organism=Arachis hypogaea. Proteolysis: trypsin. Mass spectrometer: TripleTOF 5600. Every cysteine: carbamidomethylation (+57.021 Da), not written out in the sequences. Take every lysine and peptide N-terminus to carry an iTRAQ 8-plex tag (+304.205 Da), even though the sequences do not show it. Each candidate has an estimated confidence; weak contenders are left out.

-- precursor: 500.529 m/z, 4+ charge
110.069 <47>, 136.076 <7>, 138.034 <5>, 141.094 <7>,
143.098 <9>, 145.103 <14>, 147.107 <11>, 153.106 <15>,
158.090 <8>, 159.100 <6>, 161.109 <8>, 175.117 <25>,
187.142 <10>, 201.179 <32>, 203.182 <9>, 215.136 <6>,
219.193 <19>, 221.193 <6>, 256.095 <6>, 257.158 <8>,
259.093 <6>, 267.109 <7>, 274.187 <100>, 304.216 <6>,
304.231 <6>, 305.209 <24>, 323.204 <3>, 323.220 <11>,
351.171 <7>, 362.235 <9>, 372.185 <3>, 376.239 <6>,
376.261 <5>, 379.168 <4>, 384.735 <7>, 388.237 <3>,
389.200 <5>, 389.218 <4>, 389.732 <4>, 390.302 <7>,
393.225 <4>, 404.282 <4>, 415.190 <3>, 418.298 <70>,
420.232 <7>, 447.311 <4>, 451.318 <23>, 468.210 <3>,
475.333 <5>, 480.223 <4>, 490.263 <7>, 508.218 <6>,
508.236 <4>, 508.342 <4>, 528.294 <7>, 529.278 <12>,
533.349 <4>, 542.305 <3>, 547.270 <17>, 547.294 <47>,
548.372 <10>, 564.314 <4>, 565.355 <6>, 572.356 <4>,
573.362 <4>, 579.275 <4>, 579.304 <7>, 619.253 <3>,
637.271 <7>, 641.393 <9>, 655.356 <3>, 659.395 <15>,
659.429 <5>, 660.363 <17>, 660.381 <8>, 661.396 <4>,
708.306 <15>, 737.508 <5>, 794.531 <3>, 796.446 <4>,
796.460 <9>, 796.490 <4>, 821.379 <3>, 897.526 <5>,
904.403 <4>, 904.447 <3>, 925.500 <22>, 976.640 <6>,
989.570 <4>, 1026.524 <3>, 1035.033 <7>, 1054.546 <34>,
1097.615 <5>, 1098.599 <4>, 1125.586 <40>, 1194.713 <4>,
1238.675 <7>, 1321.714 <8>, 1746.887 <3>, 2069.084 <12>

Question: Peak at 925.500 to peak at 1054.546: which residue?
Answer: The match is glutamate (E): gap 129.046, residue mass 129.043.

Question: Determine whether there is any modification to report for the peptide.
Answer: None.

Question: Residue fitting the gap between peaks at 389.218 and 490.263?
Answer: The gap is 101.045, which matches threonine (T), residue mass 101.048.

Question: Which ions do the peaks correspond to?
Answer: y1 = 175.117, y2 = 274.187, y3 = 389.218, y4 = 490.263, y5 = 547.294, y6 = 660.363, b1 = 418.298, b4 = 659.395, b5 = 796.460, b6 = 925.500, b7 = 1054.546, b8 = 1125.586, b9 = 1238.675, y1-NH3 = 158.090, y2-NH3 = 257.158, y3-NH3 = 372.185, y5-H2O = 529.278, b4-H2O = 641.393, b5-H2O++ = 389.732, b10-H2O = 1321.714, a1 = 390.302, int. EE = 259.093, int. HE = 267.109, Imm-H = 110.069

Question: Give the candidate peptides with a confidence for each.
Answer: LPGSHEEALTIGTDVR - 99%

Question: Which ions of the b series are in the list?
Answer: b1, b4, b5, b6, b7, b8 and b9.